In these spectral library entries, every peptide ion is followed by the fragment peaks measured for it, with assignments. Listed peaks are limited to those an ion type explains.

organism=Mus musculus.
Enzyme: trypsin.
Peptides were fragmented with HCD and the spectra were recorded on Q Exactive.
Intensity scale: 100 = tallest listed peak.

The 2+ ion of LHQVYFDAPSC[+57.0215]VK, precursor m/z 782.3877
{110.07, 17} (immonium H)
{129.10, 10} (y1-H2O)
{136.08, 7} (immonium Y)
{147.11, 6} (y1)
{223.16, 19} (a2)
{251.15, 100} (b2)
{266.13, 9} (internal-HQ)
{379.21, 53} (b3)
{406.21, 6} (y3)
{478.28, 13} (b4)
{590.30, 38} (y5)
{725.84, 14} (y12 2+)
{923.43, 15} (y8)
{1086.50, 38} (y9)
{1185.54, 23} (y10)
{1296.61, 10} (y11-NH3)
{1313.62, 25} (y11)
Certainty: confident, 99%